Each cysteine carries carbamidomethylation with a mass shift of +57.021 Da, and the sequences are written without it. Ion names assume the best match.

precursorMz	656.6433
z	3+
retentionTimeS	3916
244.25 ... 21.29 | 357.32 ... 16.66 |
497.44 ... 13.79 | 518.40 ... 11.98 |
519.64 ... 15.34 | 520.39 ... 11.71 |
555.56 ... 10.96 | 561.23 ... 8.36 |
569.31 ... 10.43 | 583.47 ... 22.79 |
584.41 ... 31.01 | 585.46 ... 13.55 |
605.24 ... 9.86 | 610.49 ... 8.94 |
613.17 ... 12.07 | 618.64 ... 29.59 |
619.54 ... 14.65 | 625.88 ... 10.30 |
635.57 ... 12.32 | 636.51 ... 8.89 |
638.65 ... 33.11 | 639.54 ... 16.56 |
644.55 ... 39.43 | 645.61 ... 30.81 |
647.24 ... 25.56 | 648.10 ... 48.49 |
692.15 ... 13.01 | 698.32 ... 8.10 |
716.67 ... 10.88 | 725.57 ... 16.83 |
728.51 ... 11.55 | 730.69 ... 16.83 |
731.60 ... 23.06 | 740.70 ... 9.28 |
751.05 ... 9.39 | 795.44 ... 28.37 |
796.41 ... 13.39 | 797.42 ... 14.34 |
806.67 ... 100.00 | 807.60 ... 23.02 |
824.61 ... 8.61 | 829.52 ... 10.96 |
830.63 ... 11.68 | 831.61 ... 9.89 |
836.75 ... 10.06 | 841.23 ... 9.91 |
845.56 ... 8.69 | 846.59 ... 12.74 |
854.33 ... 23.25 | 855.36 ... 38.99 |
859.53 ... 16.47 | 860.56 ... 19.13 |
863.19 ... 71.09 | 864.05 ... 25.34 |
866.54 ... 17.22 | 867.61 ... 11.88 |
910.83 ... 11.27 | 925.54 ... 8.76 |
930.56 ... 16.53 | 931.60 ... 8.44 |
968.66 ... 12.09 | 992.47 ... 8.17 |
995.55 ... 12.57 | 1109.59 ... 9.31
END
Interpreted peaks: 244.25 (y_2 +PK), 357.32 (y_3 +L), 584.41 (y_5 +NL), 859.53 (y_7 +DC), 930.56 (y_8 +A), 1109.59 (b_10), 555.56 (b_10²⁺), 806.67 (b_14²⁺), 863.19 (b_15²⁺ +L), 585.46 (y_5 iso1), 931.60 (y_8 iso1)
Proposed peptides: {"FLDGDEM[Oxidation]TLADCNLLPK": "almost certain, 99%"}
Monoisotopic mass: 1966.9016 Da; Matched intensity: 27%; Taxon: Mus musculus; Order taken from the database: F1-L9, D11-C12, N13-L14, P16-K17

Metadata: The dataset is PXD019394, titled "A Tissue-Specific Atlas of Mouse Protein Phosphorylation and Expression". Sample: Mus musculus. Tissue protein extracts separated by SDS-PAGE (65 µg), gel slices digested in-gel with trypsin; phosphopeptides enriched by SCX fractionation and IMAC; LC-MS/MS on LTQ-Velos-Orbitrap. Protein cleavage by trypsin. Dissociation method: CID. Low-resolution MS/MS; allow 0.5 m/z on fragment masses.